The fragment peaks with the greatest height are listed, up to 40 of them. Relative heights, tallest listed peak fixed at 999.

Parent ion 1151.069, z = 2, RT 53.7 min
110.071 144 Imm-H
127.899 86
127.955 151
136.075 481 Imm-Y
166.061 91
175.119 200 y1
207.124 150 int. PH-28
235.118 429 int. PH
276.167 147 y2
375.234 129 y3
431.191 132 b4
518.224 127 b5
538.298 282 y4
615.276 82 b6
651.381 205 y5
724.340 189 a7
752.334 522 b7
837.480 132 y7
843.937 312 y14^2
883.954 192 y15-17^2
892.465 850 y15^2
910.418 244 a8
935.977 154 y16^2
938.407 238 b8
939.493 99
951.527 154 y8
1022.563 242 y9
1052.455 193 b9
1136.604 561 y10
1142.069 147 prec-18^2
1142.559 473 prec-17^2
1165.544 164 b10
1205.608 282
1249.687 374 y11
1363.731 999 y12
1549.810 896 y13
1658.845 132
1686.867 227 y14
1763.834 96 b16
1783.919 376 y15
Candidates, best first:
* N(-nh3)GIYSPHWNLNANSVIYVTR [leaning]

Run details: Sample details: organism: Glycine max; material: soybean protein isolate; extract: alkaline extraction, acid precipitation, soluble at pH 7.2, ultrafiltration 3 kDa. Enzyme: trypsin. Spectra were recorded on Orbitrap Exploris 480 using HCD fragmentation.